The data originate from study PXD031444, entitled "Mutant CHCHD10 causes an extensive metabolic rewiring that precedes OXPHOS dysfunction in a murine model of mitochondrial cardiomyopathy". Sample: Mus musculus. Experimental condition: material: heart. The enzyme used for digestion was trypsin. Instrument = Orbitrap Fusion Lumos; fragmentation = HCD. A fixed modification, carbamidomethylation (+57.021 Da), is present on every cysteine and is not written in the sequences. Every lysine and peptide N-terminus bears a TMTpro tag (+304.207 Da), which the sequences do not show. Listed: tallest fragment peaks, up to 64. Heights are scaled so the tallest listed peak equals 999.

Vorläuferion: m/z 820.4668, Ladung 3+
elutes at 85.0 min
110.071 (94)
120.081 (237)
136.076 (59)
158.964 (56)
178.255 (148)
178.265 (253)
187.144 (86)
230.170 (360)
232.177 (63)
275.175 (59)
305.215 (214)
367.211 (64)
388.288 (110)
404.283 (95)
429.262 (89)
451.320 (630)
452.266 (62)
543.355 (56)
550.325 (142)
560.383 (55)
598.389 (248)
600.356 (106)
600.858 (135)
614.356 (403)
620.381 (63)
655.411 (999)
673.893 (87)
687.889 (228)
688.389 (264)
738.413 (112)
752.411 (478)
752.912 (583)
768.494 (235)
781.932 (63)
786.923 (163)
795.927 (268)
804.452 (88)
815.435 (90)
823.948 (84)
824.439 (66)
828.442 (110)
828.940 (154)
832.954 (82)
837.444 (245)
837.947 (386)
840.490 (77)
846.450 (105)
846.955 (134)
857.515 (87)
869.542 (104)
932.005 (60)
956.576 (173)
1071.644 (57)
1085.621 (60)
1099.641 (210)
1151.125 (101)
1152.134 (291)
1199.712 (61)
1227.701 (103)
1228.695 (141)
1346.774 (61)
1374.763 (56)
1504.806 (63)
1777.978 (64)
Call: VRPAELEQFESTIGFK
Probability: 0.99
Monoisotopic mass: 2458.3717 Da; Mass error: +2.8 ppm; Explained intensity: 70%; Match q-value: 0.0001; Protein match: Band 4.1-like protein 2 (Epb41l2, O70318); Stretches of unproven order: P3-E5, L6-E7
Explained peaks:
451.32	y1
598.39	y2
655.41	y3
768.49	y4
869.54	y5
956.58	y6
1085.62	y7
404.28	b1
560.38	b2
857.52	b5
429.26	b5++
1099.64	b7
550.33	b7++
1227.70	b8
614.36	b8++
1374.76	b9
687.89	b9++
752.41	b10++
795.93	b11++
846.45	b12++
543.36	b2-NH3
840.49	b5-NH3
786.92	b11-H2O++
837.44	b12-H2O++
1071.64	a7
1199.71	a8
1346.77	a9
120.08	Imm-F
305.22	intact tag
688.39	b9++ isotope
752.91	b10++ isotope
837.95	b12-H2O++ isotope
846.96	b12++ isotope
1228.70	b8 isotope